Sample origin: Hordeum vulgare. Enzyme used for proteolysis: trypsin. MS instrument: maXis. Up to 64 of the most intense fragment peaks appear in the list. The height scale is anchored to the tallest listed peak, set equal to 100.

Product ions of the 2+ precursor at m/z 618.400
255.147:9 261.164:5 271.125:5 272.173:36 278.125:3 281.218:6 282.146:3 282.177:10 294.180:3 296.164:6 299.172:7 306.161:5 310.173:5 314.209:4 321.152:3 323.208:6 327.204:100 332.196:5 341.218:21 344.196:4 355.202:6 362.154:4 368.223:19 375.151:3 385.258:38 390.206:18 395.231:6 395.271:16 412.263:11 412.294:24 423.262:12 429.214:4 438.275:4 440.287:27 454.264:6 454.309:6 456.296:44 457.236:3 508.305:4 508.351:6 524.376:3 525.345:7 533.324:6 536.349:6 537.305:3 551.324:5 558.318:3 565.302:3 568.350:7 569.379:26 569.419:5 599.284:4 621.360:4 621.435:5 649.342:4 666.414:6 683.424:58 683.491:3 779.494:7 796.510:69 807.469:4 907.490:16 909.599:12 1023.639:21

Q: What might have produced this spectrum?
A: LVNILNLALPR - 0.99

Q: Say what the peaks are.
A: 255.147 (y2-NH3), 272.173 (y2), 299.172 (int NLA), 327.204 (b3), 341.218 (int NIL), 385.258 (y3), 412.294 (a4), 423.262 (b4-NH3), 440.287 (b4), 456.296 (y4), 536.349 (b5-NH3), 569.379 (y5), 683.424 (y6), 796.510 (y7), 909.599 (y8), 1023.639 (y9)